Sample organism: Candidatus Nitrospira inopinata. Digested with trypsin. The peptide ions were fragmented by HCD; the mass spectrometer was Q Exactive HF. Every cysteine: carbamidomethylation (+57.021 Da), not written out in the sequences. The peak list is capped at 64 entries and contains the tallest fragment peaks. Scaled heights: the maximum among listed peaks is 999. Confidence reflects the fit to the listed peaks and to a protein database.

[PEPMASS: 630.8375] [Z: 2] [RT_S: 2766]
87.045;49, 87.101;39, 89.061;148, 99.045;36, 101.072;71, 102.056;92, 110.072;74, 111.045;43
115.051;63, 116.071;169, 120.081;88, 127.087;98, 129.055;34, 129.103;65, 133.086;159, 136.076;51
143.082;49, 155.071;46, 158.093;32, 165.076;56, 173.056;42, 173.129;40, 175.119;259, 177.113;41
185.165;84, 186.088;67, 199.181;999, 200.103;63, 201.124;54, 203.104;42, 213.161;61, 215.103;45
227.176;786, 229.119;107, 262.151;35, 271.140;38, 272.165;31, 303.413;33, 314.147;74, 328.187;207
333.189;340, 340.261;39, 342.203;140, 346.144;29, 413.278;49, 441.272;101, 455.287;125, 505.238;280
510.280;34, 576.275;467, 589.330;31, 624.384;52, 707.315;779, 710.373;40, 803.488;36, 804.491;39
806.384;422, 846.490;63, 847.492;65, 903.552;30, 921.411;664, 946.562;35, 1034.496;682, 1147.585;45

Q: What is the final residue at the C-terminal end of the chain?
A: It is arginine (R).

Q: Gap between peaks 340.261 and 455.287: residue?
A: The two peaks differ by 115.026; this matches aspartate (D), residue mass 115.027.

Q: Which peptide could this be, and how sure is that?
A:
1) LLLDVMAGDASR - high

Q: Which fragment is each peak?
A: [(199.181, "a2"), (227.176, "b2"), (707.315, "y7"), (1034.496, "y10"), (921.411, "y9"), (576.275, "y6"), (806.384, "y8"), (333.189, "y3"), (505.238, "y5"), (175.119, "y1"), (328.187, "internal LDV"), (342.203, "internal LLD"), (455.287, "b4"), (229.119, "internal LD"), (441.272, "internal LLDV"), (201.124, "internal LD-CO"), (215.103, "internal DV"), (1147.585, "y11"), (173.056, "internal GD"), (340.261, "b3"), (262.151, "y2"), (158.093, "y1-NH3"), (346.144, "internal DVM")]

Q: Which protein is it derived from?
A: Glucose-6-phosphate 1-dehydrogenase (zwf, A0A0S4KSH0), residues 451 to 462.